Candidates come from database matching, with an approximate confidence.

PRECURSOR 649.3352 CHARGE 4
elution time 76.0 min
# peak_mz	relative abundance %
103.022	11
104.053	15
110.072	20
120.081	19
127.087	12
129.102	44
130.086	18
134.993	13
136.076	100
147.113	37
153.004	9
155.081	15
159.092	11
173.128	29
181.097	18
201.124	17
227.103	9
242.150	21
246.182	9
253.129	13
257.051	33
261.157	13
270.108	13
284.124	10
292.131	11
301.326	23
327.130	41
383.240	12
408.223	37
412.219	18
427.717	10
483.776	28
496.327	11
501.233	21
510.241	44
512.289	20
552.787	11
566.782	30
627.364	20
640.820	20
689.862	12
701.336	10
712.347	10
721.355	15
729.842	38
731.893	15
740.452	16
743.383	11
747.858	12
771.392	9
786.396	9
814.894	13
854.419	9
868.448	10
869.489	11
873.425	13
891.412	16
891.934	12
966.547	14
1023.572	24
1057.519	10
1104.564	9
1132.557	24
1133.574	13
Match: YGGRHTVTM(ox)IPGDGIGPELMLHVK
Confidence in the match: very strong, 99%
Elemental formula: C114H184N32O33S2
Monoisotopic mass: 2593.3145 Da
Precursor mass error: -1.1 ppm
Share of listed intensity explained: 66%
Bonds covered: 14 of 23
Source protein: Isocitrate dehydrogenase [NAD] subunit gamma 1, mitochondrial (Idh3g, P70404)
Position in protein: 51-74
Neutral mass: 2593.312 Da
Residues the ladder does not order: Y1-V7, T8-M9, P11-D13
Interpreted peaks: imm M = 104.053 | imm H = 110.072 | PG-CO internal = 127.087 | y1-H2O = 129.102 | y1-NH3 = 130.086 | imm Y = 136.076 | y1 = 147.113 | PG internal = 155.081 | TV-CO internal = 173.128 | TV internal = 201.124 | PE internal = 227.103 | y2 = 246.182 | PGD internal = 270.108 | GPE internal = 284.124 | PGDG internal = 327.130 | y3 = 383.240 | b8-H2O^2 = 427.717 | y8^2 = 483.776 | y4 = 496.327 | b9-H2O^2 = 501.233 | b9^2 = 510.241 | y9^2 = 512.289 | b10^2 = 566.782 | y5 = 627.364 | b13^2 = 701.336 | b14^2 = 729.842 | y14^2 = 731.893 | y6 = 740.452 | b7 = 771.392 | b15^2 = 786.396 | b16^2 = 814.894 | b8-H2O = 854.419 | y7 = 869.489 | y8 = 966.547 | y9 = 1023.572 | a10 = 1104.564 | b10 = 1132.557

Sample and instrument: The material is from Mus musculus. The sample: strain: C57BL/10J; extract: SDS lysate, MED FASP LysC and trypsin digest. Proteolytic enzyme: trypsin. The spectra come from Q Exactive HF, and fragmentation was by HCD.